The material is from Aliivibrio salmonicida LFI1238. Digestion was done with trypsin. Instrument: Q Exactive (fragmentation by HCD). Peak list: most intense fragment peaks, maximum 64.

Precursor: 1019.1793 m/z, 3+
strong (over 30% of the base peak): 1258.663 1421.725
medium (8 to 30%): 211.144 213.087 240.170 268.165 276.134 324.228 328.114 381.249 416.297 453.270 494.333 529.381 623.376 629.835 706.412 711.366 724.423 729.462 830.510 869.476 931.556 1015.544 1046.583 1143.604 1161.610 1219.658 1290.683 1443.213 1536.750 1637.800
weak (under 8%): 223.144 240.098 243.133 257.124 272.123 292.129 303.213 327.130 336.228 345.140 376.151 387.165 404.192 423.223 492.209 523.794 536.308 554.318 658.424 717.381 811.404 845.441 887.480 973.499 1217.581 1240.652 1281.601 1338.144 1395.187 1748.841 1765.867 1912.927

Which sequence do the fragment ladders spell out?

Neutral precursor mass: 3054.516 Da, from m/z 1019.1793 at charge 3+.

Starting from water plus a proton (19.018), the y series reads from the C-terminus:
y2 303.213: +284.195 = a gap that fits K + R (order open)
y3 416.297: +113.084 = L/I
y4 529.381: +113.084 = L/I
y5 658.424: +129.043 = E
y6 729.462: +71.038 = A
y7 830.510: +101.048 = T
y8 931.556: +101.046 = T
y9 1046.583: +115.027 = D
y10 1161.610: +115.027 = D
y11 1258.663: +97.053 = P
y12 1421.725: +163.062 = Y
y13 1536.750: +115.025 = D
y14 1637.800: +101.050 = T
y15 1765.867: +128.067 = Q
y16 1912.927: +147.060 = F
What remains between the final y ion and the whole peptide (MH+)? 1142.60 = a stretch that the mass alone does not identify

b ions in order from the N-terminus, measured from a proton (1.007):
b? 268.165: +267.158 = a stretch that the mass alone does not identify
b? 381.249: +113.084 = L/I
b? 494.333: +113.084 = L/I
b? 623.376: +129.043 = E
b? 724.423: +101.047 = T
b? 887.480: +163.057 = Y
b? 1015.544: +128.064 = Q
b? 1143.604: +128.060 = Q
b? 1290.683: +147.079 = F

Result: [gap 267.158]LLETYQQFQTDYPDDTTAELL[gap 284.195], incomplete where a mass is shown. Read L as L or I.

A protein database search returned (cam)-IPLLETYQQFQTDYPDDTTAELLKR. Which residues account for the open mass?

267.158 = (cam)-IP (calculated 267.158)
284.195 = KR (calculated 284.196)
Its calculated mass is 3054.519 Da, and the precursor gives 3054.516.

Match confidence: 90%
Fragment matches:
  303.213 y(2)+
  416.297 y(3)+
  529.381 y(4)+
  658.424 y(5)+
  729.462 y(6)+
  830.510 y(7)+
  931.556 y(8)+
  1046.583 y(9)+
  523.794 y(9)++
  1161.610 y(10)+
  1258.663 y(11)+
  629.835 y(11)++
  1421.725 y(12)+
  711.366 y(12)++
  1536.750 y(13)+
  1637.800 y(14)+
  1765.867 y(15)+
  1912.927 y(16)+
  1281.601 y(21)++
  1338.144 y(22)++
  1443.213 y(24)++
  268.165 b(2)+
  381.249 b(3)+
  494.333 b(4)+
  623.376 b(5)+
  724.423 b(6)+
  887.480 b(7)+
  1015.544 b(8)+
  1143.604 b(9)+
  1290.683 b(10)+
  1240.652 y(11)-H2O+
  1748.841 y(15)-NH3+
  706.412 b(6)-H2O+
  869.476 b(7)-H2O+
  240.170 a(2)+
  211.144 int PL
  213.087 int PD
  243.133 int LE
  257.124 int QQ
  276.134 int QF
  292.129 int YQ
  324.228 int PLL
  327.130 int QTD-H2O
  328.114 int PDD
  345.140 int QTD
  376.151 int DYP
  404.192 int QQF
  453.270 int PLLE
  492.209 int FQTD
  554.318 int PLLET
  717.381 int PLLETY